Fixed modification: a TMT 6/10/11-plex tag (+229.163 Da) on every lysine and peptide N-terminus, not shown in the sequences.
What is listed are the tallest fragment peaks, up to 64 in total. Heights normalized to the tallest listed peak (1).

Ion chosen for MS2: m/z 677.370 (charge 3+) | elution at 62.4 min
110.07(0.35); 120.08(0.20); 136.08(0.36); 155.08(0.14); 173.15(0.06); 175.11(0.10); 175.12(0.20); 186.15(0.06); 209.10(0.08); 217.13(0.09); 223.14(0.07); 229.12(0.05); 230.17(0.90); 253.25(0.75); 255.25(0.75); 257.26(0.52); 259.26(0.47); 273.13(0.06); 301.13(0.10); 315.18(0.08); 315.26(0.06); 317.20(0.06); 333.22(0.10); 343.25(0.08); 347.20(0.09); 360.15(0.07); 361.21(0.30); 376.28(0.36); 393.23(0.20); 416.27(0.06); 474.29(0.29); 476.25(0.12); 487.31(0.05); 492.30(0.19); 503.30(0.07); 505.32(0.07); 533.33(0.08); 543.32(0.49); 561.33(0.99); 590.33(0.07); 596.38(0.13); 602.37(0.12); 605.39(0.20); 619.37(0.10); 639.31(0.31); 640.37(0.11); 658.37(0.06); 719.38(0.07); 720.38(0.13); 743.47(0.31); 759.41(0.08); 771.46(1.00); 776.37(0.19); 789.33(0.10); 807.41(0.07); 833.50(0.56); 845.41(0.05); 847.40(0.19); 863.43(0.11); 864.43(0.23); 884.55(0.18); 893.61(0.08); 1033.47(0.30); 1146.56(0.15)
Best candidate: MLSPLILGEAHYETAR (confidence 99%)
Formula: C88[13C]4H149N22[15N]O26S; Calculated mass: 2029.0869 Da; Bond coverage: 12 of 15; Precursor neutral mass: 2029.088 Da
Annotated peaks: imm H 110.07, imm Y 136.08, y_1 175.12, AH internal 209.10, intact tag 230.17, HY-CO internal 273.13, HY internal 301.13, a_1 333.22, y_3 347.20, b_1 361.21, b_2 474.29, y_4 476.25, a_3 533.33, b_3-H2O 543.32, b_3 561.33, y_5 639.31, b_4-H2O 640.37, a_5 743.47, b_5 771.46, y_6 776.37, y_7 847.40, b_6 884.55, y_9 1033.47, y_10 1146.56

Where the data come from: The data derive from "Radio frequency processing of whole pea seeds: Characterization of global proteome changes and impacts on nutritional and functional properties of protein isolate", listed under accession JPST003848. The biological source of the sample is Lathyrus oleraceus subsp. oleraceus. Enzyme: trypsin. The measurements were made on Q Exactive.